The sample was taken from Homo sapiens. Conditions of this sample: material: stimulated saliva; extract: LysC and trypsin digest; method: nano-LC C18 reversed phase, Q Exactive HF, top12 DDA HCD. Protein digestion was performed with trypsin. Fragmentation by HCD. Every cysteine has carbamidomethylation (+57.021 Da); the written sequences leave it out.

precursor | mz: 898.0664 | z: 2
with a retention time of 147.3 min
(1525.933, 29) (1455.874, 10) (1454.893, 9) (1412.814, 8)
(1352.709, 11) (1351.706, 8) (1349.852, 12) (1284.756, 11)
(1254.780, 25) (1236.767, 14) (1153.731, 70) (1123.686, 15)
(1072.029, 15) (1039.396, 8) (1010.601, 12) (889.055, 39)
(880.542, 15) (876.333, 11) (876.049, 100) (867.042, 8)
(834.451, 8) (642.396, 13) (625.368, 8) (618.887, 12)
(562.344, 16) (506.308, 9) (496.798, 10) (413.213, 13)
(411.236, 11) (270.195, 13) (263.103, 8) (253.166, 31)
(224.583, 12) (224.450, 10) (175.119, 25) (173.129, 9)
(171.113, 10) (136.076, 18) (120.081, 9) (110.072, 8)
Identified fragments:
  175.119 y1 +R
  1153.731 y11
  1254.780 y12 +T
  1454.893 y14 +SI
  1525.933 y15 +A
  270.195 b2 +LR
  642.396 b6
  1010.601 b10
  1123.686 b11 +L
  562.344 b11++
  1236.767 b12 +I
  618.887 b12++
  1349.852 b13 +I
  253.166 b2-NH3
  411.236 b4-NH3
  625.368 b6-NH3
  496.798 b10-H2O++
  889.055 precursor-H2O++
Top candidate: LRASITPGTILIILTGR (confidence 99%)
Modifications: none; Elemental formula: C81H147N23O22; Monoisotopic mass: 1794.1091 Da; Bond coverage: 9 of 16; Stretches of unproven order: L1-R2, S4-I5, P7-I10, L14-G16